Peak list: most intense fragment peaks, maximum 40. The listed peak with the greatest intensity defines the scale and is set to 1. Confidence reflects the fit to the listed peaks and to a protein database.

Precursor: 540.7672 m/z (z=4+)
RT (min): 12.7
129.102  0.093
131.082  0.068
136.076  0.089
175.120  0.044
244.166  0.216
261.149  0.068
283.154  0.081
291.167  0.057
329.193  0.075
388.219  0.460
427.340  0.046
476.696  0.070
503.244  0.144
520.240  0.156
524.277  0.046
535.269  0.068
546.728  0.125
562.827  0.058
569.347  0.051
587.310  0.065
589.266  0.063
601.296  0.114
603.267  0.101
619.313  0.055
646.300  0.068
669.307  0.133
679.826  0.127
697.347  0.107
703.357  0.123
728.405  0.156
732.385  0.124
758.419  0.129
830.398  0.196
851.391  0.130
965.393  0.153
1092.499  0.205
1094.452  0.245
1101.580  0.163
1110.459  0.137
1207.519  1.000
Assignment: AAYTTGDKKYSGDVTVDPSGK
Match confidence: probable
Mods: none
Matched intensity: 22%
Bonds covered: 5 of 20
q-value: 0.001
From protein: Uncharacterized protein (CHLRE_01g013700v5, A8HPF4)
Protein positions: 62-82
Organism: Chlamydomonas reinhardtii
Measured neutral mass: 2159.040 Da
Fragment annotation: 129.102 -> y1-H2O, 136.076 -> immonium Y, 291.167 -> y3, 388.219 -> y4, 503.244 -> y5, 679.826 -> b13 2+, 703.357 -> y7, 732.385 -> y14-NH3 2+

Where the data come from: Sample organism: Chlamydomonas reinhardtii. Conditions of this sample: material: cells, membrane-enriched pellet; treatment: control (UV-B blocked); time: 16 h; medium: High Salt Medium. The protein sample was treated with trypsin for digestion. Instrument | Q Exactive HF.